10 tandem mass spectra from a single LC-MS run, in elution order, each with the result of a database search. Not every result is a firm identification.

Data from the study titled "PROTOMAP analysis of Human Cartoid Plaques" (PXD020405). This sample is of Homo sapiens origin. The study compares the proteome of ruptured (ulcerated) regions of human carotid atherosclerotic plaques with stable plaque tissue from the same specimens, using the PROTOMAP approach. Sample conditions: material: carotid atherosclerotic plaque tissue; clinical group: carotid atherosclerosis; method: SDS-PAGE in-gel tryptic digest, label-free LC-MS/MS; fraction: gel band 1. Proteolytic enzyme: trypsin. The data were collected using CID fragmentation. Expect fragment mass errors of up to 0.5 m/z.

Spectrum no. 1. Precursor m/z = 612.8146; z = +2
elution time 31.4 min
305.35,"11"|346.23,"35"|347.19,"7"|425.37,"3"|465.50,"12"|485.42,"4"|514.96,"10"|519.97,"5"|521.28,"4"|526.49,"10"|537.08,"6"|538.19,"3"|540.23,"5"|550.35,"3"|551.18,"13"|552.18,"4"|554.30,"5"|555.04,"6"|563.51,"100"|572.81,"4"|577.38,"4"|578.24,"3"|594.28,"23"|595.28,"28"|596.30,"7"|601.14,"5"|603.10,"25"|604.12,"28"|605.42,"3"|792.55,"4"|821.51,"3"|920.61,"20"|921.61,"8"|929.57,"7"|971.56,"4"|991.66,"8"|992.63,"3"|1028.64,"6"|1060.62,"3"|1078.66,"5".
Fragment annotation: 305.35 y3 | 465.50 y8(2+) | 514.96 y9(2+) | 563.51 y10(2+) | 604.12 parent-H2O(2+) | 605.42 b5 | 792.55 y7 | 920.61 b8 | 921.61 b8 13C | 929.57 y8 | 991.66 b9 | 992.63 b9 13C | 1028.64 y9 | 1060.62 b10-H2O | 1078.66 b10
First choice: VPVHD[+57.0215]VTDASK
ID confidence: low, 55%
Competing matches: VPVH[+57.0215]DVTDASK [very low, 10%]; VPVHDVTD[+57.0215]ASK [very low, 5%]
Localization is not certain.

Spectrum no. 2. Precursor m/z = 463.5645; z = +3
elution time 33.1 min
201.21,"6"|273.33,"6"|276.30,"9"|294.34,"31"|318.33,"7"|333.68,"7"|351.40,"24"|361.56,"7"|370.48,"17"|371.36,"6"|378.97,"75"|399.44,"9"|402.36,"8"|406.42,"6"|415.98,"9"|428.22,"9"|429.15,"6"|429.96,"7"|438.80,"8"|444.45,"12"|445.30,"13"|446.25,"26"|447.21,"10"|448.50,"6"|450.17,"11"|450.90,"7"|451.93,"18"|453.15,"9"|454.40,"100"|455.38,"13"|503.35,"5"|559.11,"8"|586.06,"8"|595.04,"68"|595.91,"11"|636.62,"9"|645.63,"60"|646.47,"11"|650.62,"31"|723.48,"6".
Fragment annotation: 402.36 y4 | 446.25 y8-H2O(2+) | 503.35 y5 | 595.04 y11(2+) | 645.63 y12(2+)
First choice: VTAHAE[+57.0215]GYTPSAK
ID confidence: very low, 35%
Competing matches: VTAH[+57.0215]AEGYTPSAK [very low, 35%]
Localization is not certain.

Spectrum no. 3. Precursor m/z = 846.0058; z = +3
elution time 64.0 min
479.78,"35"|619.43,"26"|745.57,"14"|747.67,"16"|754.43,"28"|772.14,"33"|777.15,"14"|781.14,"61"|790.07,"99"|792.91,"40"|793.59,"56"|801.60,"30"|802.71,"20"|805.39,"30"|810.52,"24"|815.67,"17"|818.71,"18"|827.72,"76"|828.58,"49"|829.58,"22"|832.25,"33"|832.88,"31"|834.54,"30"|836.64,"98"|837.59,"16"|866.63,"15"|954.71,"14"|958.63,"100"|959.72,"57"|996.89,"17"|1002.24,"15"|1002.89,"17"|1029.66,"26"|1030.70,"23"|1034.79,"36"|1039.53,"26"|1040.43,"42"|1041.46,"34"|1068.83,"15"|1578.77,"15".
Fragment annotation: no assignments
First choice: unknown

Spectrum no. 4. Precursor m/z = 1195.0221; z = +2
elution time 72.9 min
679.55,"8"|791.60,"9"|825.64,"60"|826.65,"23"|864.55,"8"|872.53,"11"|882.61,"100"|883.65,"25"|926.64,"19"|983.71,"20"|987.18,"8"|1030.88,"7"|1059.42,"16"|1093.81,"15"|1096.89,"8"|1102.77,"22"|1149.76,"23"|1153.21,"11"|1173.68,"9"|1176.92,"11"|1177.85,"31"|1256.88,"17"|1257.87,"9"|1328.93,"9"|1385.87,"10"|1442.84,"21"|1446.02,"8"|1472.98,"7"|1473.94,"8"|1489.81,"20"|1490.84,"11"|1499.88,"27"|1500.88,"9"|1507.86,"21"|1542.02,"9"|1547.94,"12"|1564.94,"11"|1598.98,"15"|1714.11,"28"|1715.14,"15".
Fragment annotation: 791.60 b8 | 864.55 y8-H2O | 872.53 b9-H2O | 882.61 y8 | 883.65 y8 13C | 983.71 y9 | 987.18 y17(2+) | 1030.88 y18(2+) | 1059.42 y19(2+) | 1093.81 b20(2+) or y20-H2O(2+) | 1096.89 y10 | 1102.77 y20(2+) | 1256.88 y11 | 1257.87 y11 13C | 1385.87 y12 | 1489.81 b14-H2O | 1499.88 y13 | 1500.88 y13 13C | 1507.86 b14 | 1598.98 y14 | 1714.11 y15 | 1715.14 y15 13C
First choice: GQSGSC[+57.0215]VDVNEC[+57.0215]LTPGVC[+57.0215]AH[+57.0215]GK
ID confidence: moderate, 65%

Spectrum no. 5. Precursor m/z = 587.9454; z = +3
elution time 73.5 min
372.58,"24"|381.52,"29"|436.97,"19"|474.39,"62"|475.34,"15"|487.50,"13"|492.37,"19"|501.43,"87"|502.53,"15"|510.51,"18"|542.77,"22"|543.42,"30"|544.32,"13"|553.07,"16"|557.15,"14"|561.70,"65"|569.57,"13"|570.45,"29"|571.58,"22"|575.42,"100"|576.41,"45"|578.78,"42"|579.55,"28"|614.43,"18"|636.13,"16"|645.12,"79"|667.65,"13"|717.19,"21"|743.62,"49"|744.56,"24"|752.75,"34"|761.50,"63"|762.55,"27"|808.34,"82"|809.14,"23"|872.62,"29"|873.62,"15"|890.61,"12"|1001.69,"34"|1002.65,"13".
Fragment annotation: 372.58 b6(2+) | 381.52 y6(2+) | 436.97 b7(2+) or y7-H2O(2+) | 474.39 y4 | 475.34 y4 13C | 492.37 b8-H2O(2+) | 501.43 b4 or b8(2+) | 510.51 y8(2+) | 575.42 y5 | 576.41 y5 13C | 614.43 b5 | 636.13 b10-H2O(2+) | 645.12 b10(2+) | 743.62 b6 | 744.56 b6 13C | 761.50 y6 | 762.55 y6 13C | 808.34 b13(2+) | 872.62 b7 | 873.62 b7 13C | 890.61 y7 | 1001.69 b8 | 1002.65 b8 13C
First choice: KGEE[+57.0215]LEEEWTPTEK
ID confidence: very low, 20%
Competing matches: [+57.0215]-KGEELEEEWTPTEK [very low, 15%]; KGEELE[+57.0215]EEWTPTEK [very low, 15%]; KGE[+57.0215]ELEEEWTPTEK [very low, 15%]
Localization is not certain.

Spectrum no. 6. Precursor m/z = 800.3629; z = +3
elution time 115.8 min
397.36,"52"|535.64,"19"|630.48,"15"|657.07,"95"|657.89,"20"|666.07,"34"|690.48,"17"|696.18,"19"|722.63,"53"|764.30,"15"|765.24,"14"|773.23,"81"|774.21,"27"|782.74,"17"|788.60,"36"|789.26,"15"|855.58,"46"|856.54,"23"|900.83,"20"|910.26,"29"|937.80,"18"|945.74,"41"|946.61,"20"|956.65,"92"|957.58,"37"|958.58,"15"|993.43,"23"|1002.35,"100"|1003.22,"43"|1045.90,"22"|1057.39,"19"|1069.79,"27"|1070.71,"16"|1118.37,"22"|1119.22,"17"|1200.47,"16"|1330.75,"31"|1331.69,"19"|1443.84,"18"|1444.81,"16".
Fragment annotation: 397.36 y3 | 535.64 y9(2+) | 630.48 b11(2+) | 657.07 b12-H2O(2+) | 666.07 b12(2+) | 722.63 y13(2+) or b13(2+) | 773.23 b14(2+) | 855.58 y7 | 856.54 y7 13C | 910.26 b16(2+) | 945.74 b17(2+) | 956.65 y8 | 957.58 y8 13C | 1002.35 b18(2+) | 1045.90 b19(2+) | 1069.79 y9 | 1070.71 y9 13C | 1118.37 b20-H2O(2+) | 1330.75 b12 | 1331.69 b12 13C | 1443.84 y13 or b13
First choice: [+27.9949]-SFSTFDKDTDSAITNC[+57.0215]ALSYK
ID confidence: moderate, 70%

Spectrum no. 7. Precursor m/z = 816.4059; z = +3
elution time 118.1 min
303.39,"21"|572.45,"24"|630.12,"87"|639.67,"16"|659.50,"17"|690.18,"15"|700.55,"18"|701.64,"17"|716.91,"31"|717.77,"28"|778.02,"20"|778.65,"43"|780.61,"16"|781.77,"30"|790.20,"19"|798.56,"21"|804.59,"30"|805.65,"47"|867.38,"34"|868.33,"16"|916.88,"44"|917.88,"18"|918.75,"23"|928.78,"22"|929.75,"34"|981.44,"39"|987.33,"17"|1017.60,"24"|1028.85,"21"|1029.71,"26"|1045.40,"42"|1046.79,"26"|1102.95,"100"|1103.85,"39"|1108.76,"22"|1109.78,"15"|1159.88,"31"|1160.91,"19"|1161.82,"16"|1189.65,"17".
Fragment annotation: 303.39 y2 | 572.45 y5 | 639.67 y11(2+) | 659.50 y6 | 690.18 y12(2+) | 867.38 y15(2+) | 916.88 y16(2+) | 929.75 b16-H2O(2+) | 981.44 y17(2+) | 987.33 b17(2+) | 1017.60 y9 | 1045.40 y18(2+) | 1102.95 y19(2+)
First choice: DKDQEVLLQTFLDD[+57.0215]ASPGDKR
ID confidence: very low, 30%
Competing matches: DKDQEVLLQTFLD[+57.0215]DASPGDKR [very low, 30%]
Localization is not certain.

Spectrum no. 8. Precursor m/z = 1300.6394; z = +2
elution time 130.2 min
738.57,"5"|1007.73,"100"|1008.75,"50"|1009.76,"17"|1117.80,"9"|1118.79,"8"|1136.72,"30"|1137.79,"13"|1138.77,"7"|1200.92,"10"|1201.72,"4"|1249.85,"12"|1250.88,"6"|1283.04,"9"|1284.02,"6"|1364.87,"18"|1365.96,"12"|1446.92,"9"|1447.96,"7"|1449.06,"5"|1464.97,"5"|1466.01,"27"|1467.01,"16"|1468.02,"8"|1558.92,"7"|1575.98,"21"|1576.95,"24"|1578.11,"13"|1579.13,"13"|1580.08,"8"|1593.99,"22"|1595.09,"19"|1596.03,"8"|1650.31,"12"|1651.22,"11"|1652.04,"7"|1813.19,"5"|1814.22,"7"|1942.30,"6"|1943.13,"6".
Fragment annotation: 738.57 y5 | 1007.73 y8 | 1008.75 y8 13C | 1117.80 b11-H2O | 1136.72 y9 | 1137.79 y9 13C | 1200.92 y21(2+) | 1249.85 y10 | 1250.88 y10 13C | 1364.87 y11 | 1365.96 y11 13C | 1446.92 b14-H2O | 1464.97 b14 | 1466.01 y12 | 1467.01 y12 13C | 1575.98 b15-H2O | 1576.95 b15-NH3 | 1578.11 b15-NH3 13C | 1593.99 b15 | 1595.09 b15 13C | 1813.19 y15 | 1814.22 y15 13C | 1942.30 y16 | 1943.13 y16 13C
First choice: TVSGNTVEYALTDLEPATE[+57.0215]YTLR
ID confidence: moderate, 65%

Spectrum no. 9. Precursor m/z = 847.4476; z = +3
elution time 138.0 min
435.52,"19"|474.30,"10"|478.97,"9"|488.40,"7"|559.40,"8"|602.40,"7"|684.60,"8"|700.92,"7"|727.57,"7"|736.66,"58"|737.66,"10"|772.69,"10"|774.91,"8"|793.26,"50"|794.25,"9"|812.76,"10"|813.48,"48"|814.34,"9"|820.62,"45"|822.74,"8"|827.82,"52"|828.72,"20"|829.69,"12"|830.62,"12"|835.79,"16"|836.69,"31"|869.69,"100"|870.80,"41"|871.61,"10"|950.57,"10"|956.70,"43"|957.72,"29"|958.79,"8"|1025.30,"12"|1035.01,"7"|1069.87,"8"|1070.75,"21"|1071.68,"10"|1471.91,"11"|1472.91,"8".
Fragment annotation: no assignments
First choice: no confident match

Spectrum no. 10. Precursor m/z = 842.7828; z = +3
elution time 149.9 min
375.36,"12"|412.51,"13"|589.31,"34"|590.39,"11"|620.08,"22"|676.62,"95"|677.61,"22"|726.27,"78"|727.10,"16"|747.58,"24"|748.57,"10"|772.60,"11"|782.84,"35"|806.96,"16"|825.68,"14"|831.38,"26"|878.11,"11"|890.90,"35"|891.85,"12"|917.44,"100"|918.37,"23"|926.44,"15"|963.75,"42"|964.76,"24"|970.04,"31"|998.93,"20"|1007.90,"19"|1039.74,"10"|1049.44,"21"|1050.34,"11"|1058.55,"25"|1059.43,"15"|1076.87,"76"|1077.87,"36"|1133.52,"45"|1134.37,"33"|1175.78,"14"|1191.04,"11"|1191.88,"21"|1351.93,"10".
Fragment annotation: 375.36 y3 | 412.51 b5 | 589.31 y5 | 590.39 y5 13C | 620.08 b13(2+) | 676.62 y6 | 677.61 y6 13C | 726.27 b15(2+) | 747.58 y7 | 748.57 y7 13C | 772.60 b8 | 782.84 b16(2+) | 831.38 b17-H2O(2+) | 878.11 y17(2+) | 890.90 b18(2+) | 917.44 b19-H2O(2+) | 926.44 b19(2+) | 963.75 y9 | 964.76 y9 13C | 998.93 y19-H2O(2+) | 1007.90 y19(2+) | 1039.74 b11 | 1049.44 y20-H2O(2+) | 1076.87 y10 or b22(2+) | 1133.52 b23(2+) | 1175.78 y11 | 1191.04 b24(2+) | 1351.93 b14
First choice: GVAALTSD[+57.0215]PAVQAIVLDTASDVLDK
ID confidence: very low, 35%